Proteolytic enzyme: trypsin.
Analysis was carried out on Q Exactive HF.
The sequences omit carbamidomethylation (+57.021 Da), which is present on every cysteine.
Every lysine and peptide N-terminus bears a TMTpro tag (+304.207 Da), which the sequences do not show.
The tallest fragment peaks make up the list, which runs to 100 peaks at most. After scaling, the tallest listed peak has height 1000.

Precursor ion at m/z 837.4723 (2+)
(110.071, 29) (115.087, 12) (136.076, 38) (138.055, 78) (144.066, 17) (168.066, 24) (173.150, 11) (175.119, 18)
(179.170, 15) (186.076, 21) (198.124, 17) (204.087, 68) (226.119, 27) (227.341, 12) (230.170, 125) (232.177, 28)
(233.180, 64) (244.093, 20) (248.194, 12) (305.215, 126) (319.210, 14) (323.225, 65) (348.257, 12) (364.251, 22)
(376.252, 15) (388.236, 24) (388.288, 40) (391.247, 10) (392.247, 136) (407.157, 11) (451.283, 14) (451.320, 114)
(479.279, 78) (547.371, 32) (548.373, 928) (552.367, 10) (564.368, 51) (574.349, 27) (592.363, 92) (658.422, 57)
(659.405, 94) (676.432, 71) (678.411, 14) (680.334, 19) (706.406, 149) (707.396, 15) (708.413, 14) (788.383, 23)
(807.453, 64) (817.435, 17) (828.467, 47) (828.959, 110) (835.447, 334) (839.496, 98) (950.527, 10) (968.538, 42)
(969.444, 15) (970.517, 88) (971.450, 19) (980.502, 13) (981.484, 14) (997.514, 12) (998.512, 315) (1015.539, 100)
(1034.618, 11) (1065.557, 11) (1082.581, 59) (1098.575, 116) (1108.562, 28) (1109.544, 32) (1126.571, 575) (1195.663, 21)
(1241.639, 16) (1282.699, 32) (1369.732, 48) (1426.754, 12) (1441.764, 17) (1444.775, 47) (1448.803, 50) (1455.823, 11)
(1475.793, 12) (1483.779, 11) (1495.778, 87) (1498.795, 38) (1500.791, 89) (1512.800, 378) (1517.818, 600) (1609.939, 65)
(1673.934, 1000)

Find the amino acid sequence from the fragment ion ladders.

The precursor ion at m/z 837.4723 carries charge 2+, so its neutral mass is 1672.930 Da.

y ions read from the C-terminal end; the starting point is water plus a proton (19.018):
y1 451.320: +432.302 = K(+304.21)
y2 548.373: +97.053 = P
y3 676.432: +128.059 = Q
y4 839.496: +163.064 = Y
y5 968.538: +129.042 = E
y6 1082.581: +114.043 = N
y7 1195.663: +113.082 = L/I
y8 1282.699: +87.036 = S
Whole peptide (MH+) minus the last y ion: 391.24 = S with the terminal +304.21

b ions in order from the N-terminus, measured from a proton (1.007):
b1 392.247: +391.240 = S with the terminal +304.21
b2 479.279: +87.032 = S
b3 592.363: +113.084 = L/I
b4 706.406: +114.043 = N
b5 835.447: +129.041 = E
b6 998.512: +163.065 = Y
b7 1126.571: +128.059 = Q
What is left from the last b ion to MH+ less water: 529.36 = tentatively K(+304.21) + P, order unknown

The peptide comes out as SSLNEYQPK, calculated mass 1672.928 Da. The masses do not tell L from I, so that choice is not read from the ladders.

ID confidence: firm
Assigned peaks:
- precursor, 1673.934
- y2, 548.373
- b7, 1126.571
- b5, 835.447
- b6, 998.512
- b4, 706.406
- b1, 392.247
- whole tag, 305.215
- a7, 1098.575
- y1, 451.320
- precursor-NH3(2+), 828.959
- y4, 839.496
- y3-NH3, 659.405
- b3, 592.363
- a6, 970.517
- b2, 479.279
- y3, 676.432
- a5, 807.453
- y6, 1082.581
- y3-H2O, 658.422
- a3, 564.368
- precursor-H2O(2+), 828.467
- y5, 968.538
- immonium Y, 136.076
- b7-NH3, 1109.544
- y8, 1282.699
- b7-H2O, 1108.562
- b3-H2O, 574.349
- int QP, 226.119
- a1, 364.251
- y7, 1195.663
- int NE, 244.093
- int QP-CO, 198.124
- b5-H2O, 817.435
- a4, 678.411
- b6-NH3, 981.484
- a2, 451.283
- b6-H2O, 980.502
- y6-NH3, 1065.557
- int NEY, 407.157
- y5-H2O, 950.527